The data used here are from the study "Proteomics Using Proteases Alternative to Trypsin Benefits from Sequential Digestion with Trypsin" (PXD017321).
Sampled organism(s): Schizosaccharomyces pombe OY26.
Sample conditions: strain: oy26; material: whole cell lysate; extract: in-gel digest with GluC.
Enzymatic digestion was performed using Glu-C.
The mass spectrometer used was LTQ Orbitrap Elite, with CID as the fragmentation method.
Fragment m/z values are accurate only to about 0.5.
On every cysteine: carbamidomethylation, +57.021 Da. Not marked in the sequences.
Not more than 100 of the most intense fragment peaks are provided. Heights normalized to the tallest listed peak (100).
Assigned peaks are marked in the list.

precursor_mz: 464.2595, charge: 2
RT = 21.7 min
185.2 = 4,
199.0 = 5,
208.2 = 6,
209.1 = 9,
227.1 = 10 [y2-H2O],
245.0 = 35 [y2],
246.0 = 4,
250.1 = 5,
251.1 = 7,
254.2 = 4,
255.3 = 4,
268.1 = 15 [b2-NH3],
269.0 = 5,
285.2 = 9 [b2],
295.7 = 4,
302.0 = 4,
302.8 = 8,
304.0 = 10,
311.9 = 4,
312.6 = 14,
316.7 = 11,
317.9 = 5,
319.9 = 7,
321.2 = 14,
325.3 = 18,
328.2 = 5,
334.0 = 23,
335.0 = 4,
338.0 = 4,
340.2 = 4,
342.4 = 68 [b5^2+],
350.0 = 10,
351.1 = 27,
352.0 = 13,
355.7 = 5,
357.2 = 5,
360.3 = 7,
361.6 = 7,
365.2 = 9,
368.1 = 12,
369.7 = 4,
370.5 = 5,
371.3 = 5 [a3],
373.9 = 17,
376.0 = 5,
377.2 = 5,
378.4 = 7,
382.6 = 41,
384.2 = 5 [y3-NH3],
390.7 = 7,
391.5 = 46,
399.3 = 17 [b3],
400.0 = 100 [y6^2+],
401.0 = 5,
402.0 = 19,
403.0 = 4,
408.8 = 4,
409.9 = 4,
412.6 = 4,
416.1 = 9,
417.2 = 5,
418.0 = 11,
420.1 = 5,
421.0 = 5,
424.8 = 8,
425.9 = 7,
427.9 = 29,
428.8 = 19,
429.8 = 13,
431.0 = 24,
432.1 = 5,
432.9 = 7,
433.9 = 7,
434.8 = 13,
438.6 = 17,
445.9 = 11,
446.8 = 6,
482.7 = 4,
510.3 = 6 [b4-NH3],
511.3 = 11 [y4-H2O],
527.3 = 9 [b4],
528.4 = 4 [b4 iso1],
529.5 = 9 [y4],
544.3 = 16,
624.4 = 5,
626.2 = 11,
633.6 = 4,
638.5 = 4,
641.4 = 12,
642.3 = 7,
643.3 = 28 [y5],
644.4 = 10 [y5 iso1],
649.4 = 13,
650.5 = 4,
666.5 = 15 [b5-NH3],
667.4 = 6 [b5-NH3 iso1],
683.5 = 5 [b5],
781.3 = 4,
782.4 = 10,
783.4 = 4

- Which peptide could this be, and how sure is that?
  KRNQRPE (confidence 0.99)